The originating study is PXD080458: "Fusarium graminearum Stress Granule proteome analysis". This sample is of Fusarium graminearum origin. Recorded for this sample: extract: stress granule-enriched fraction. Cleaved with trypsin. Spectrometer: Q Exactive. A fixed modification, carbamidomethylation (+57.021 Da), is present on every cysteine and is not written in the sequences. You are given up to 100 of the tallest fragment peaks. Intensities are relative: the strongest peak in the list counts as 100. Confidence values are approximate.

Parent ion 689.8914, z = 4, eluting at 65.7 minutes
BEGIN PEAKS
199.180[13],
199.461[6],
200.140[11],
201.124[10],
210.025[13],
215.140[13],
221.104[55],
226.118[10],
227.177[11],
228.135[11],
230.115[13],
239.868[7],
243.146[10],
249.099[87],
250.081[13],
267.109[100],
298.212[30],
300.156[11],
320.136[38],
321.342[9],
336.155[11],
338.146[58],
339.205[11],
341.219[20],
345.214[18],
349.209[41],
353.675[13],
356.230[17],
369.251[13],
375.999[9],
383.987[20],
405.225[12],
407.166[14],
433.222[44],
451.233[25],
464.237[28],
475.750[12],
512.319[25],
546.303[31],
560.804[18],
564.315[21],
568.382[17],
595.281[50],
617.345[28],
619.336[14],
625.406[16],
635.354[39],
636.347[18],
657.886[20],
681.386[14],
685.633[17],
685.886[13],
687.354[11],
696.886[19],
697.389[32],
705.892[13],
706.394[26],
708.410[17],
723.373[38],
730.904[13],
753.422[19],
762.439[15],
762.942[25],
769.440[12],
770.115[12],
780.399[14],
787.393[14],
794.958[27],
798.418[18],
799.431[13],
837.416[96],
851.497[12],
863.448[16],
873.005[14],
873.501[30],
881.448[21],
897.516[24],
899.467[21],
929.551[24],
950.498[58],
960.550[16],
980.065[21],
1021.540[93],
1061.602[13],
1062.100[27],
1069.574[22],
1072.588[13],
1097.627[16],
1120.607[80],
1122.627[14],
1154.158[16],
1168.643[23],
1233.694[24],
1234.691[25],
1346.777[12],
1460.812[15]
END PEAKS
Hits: {"EHALLAYTLGVKNLIVAINKMDTTK": "confident"}
Modified residues: none
Error: +2.1 ppm
Backbone bonds with an ion: 21 of 24
Measured neutral mass: 2755.536 Da
Fragment matches: y3 at 349.209 | y4 at 464.237 | y5 at 595.281 | y6 at 723.373 | y7 at 837.416 | y8 at 950.498 | y8 2+ at 475.750 | y9 at 1021.540 | y10 at 1120.607 | y10 2+ at 560.804 | y11 at 1233.694 | y11 2+ at 617.345 | y12 at 1346.777 | y13 at 1460.812 | y13 2+ at 730.904 | y14 2+ at 794.958 | y16 2+ at 873.005 | y17 2+ at 929.551 | y18 2+ at 980.065 | y19 2+ at 1061.602 | y21 3+ at 769.440 | b2 at 267.109 | b3 at 338.146 | b4 at 451.233 | b4 2+ at 226.118 | b5 at 564.315 | b6 at 635.354 | b7 at 798.418 | b8 at 899.467 | b10 at 1069.574 | b11 at 1168.643 | b13 2+ at 705.892 | b14 2+ at 762.439 | y6-NH3 2+ at 353.675 | b2-H2O at 249.099 | b3-H2O at 320.136 | b4-H2O at 433.222 | b5-H2O at 546.303 | b7-H2O at 780.399 | b8-H2O at 881.448 | b13-H2O 2+ at 696.886 | b13-NH3 2+ at 697.389 | b14-H2O 2+ at 753.422 | precursor-NH3 4+ at 685.633 | int LL-CO at 199.180 | int NL-CO at 200.140 | int TL at 215.140 | int LL at 227.177 | int NL at 228.135 | int KN at 243.146 | int ALL at 298.212 | int AYT at 336.155 | int NLI at 341.219 | int KNL at 356.230 | int ALLA at 369.251 | precursor-NH3 4+ 13C at 685.886 | b14 2+ 13C at 762.942 | y16 2+ 13C at 873.501 | y19 2+ 13C at 1062.100 | y11 13C at 1234.691